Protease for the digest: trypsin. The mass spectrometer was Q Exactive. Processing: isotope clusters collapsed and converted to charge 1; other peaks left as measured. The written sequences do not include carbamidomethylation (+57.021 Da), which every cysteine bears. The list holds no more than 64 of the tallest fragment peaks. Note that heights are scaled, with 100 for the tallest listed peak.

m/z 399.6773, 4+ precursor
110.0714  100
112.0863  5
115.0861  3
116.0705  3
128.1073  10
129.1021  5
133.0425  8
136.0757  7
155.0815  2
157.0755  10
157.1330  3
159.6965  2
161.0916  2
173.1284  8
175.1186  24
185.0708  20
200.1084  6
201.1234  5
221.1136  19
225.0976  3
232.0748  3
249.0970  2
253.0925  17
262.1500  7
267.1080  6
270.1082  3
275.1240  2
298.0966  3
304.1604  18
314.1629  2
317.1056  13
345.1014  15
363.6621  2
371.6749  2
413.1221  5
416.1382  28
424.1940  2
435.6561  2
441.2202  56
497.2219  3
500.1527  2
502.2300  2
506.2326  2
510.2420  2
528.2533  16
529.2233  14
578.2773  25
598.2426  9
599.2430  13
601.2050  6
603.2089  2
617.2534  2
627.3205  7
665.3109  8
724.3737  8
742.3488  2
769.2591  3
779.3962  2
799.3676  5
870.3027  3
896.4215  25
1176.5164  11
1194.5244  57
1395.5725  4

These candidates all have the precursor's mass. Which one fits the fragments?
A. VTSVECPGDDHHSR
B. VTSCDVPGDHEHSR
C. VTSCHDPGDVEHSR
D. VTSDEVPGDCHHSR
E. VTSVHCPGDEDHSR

Choice C (VTSCHDPGDVEHSR).

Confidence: near certain, 99%
What each peak is:
  110.07 H immonium
  112.09 R-NH3 immonium
  133.04 C(cam) immonium
  173.13 a2
  175.12 y1
  200.11 y3++
  201.12 b2
  262.15 y2
  270.11 internal DPG
  314.16 y5++
  371.67 y6++
  413.12 internal CHD
  497.22 y9-H2O++
  500.15 internal SCHD
  506.23 y9++
  510.24 y4-H2O
  528.25 y4
  599.24 b11++
  627.32 y5
  742.35 y6
  799.37 y7
  896.42 y8
  1395.57 y12